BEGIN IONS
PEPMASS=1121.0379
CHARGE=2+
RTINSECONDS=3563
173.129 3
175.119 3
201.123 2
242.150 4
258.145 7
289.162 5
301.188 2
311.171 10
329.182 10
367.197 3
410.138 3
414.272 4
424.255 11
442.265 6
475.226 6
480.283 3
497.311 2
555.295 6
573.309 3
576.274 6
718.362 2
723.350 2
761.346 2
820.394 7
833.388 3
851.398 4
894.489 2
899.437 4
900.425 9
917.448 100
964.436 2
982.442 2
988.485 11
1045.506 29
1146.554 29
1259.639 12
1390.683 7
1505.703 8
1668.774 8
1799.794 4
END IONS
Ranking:
1. SLGALMYDMLTGAPPFTGENR [0.99]
PTMs: none
Molecular formula: C98H153N25O31S2
Precursor mass error: +0.3 ppm
Backbone bonds with an ion: 17 of 20
From protein: Ribosomal protein S6 kinase beta-1 (RPS6KB1, P23443)
Location: 278-298
Protein's organism: Homo sapiens
Precursor neutral mass: 2240.061 Da
Fragment assignments: 173.129 -> a2, 175.119 -> y1, 201.123 -> b2, 242.150 -> internal LGA, 258.145 -> b3, 289.162 -> y2, 301.188 -> a4, 311.171 -> b4-18, 329.182 -> b4, 410.138 -> internal MYD, 414.272 -> a5, 424.255 -> b5-18, 442.265 -> b5, 475.226 -> y4, 555.295 -> b6-18, 573.309 -> b6, 576.274 -> y5, 718.362 -> b7-18, 820.394 -> y7, 833.388 -> b8-18, 851.398 -> b8, 899.437 -> y8-18, 917.448 -> y8, 964.436 -> b9-18, 982.442 -> b9, 988.485 -> y9, 1045.506 -> y10, 1146.554 -> y11, 1259.639 -> y12, 1390.683 -> y13, 1505.703 -> y14, 1668.774 -> y15, 1799.794 -> y16

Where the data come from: Sample: Homo sapiens. Fragmentation type: HCD.